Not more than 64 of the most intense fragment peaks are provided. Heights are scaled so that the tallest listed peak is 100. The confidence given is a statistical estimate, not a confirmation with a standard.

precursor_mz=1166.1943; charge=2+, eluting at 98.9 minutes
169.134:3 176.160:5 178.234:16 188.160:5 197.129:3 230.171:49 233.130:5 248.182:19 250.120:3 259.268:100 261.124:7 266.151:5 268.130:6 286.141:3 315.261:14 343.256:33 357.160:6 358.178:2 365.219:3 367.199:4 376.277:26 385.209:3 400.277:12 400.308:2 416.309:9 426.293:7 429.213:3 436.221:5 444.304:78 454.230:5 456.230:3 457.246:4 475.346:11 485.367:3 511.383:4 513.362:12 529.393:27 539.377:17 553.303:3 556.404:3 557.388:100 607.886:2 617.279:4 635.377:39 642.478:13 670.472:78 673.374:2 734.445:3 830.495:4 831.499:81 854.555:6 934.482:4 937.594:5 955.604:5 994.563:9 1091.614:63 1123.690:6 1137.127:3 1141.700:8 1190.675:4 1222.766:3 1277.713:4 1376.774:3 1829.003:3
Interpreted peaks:
- y1 +K[+229.1629], 376.28
- y2 +V, 475.35
- y3 +C[+57.0215], 635.38
- y4 +V, 734.45
- y5 +P, 831.50
- y6 +Y, 994.56
- y7 +P, 1091.61
- y8 +V, 1190.68
- y9 +S, 1277.71
- y10 +V, 1376.77
- b1 +[+229.1629]-L, 343.26
- b2 +T, 444.30
- b3 +L, 557.39
- b4 +L, 670.47
- b6 +PS, 854.56
- b7 +T, 955.60
- b9 +VS, 1141.70
- b2-H2O, 426.29
- b3-H2O, 539.38
- b7-H2O, 937.59
- b9-H2O, 1123.69
- b10-H2O, 1222.77
- a1, 315.26
- a2, 416.31
- a3, 529.39
- a4, 642.48
- VP-CO internal, 169.13
- VP internal, 197.13
- PY-CO internal, 233.13
- PY internal, 261.12
- PST-H2O internal, 268.13
- PST internal, 286.14
- PVC[+57.0215] internal, 357.16
- PYP internal, 358.18
- PSTV internal, 385.21
- PVC[+57.0215]V internal, 456.23
- VPYP internal, 457.25
- PYPVC[+57.0215] internal, 617.28
- intact tag, 230.17
Matches:
  [+229.1629]-LTLLPSTVSVPYPVC[+57.0215]VK[+229.1629] | firm
Modified residues: a TMT 6/10/11-plex tag on the N-terminus, carbamidomethylation on C15 and a TMT 6/10/11-plex tag on K17
Monoisotopic mass: 2330.3689 Da
Mass error: +2.2 ppm
Intensity explained: 77%
Bond coverage: 15 of 16
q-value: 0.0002
Taxon: Bacillus subtilis
Observed mass: 2330.374 Da

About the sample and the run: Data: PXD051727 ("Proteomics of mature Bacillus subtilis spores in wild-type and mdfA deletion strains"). Material from Bacillus subtilis PY79 was analysed. Sample conditions: strain: PY79; material: mature spores; extract: high pH reversed-phase peptide fraction; fraction: 8. Digestion: trypsin. The mass spectrometer used for acquisition was Orbitrap Fusion.